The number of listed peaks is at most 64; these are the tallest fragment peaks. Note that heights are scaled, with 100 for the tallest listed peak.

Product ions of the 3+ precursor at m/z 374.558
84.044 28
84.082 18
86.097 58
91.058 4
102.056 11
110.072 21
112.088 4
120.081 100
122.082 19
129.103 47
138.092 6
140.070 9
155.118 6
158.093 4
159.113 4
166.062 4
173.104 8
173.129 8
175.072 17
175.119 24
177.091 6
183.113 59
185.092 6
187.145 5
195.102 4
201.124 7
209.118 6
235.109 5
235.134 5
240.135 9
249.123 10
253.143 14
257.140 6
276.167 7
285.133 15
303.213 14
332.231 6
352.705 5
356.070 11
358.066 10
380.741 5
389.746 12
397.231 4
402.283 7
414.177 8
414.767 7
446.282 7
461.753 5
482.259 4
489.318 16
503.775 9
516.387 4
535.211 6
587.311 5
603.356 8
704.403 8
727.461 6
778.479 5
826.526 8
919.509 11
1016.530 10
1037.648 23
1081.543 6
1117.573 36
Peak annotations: y(4) (516.387), y(5)^2 +F (332.231), y(6) +D (778.479), y(6)^2 (389.746), y(7)^2 +I (446.282), y(1)-H2O (129.103), y(6)-H2O^2 (380.741), a(1) (102.056), imm E-H2O (84.044), imm K-NH3 (84.082), imm L/I (86.097), imm F (120.081)
Potential peptides: {"ETIDFLKKK": "probable"}
Modifications: none | Molecular formula: C52H88N12O15 | Calculated mass: 1120.6492 Da | Bonds covered: 4 of 8 | Protein's organism: Homo sapiens | Neutral mass: 1120.652 Da | Order not fixed by the main ion series: E1-T2, L6-K9

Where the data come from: Sample species: Homo sapiens. Protease treatment was omitted before the peptides were measured. Spectra from orbitrap.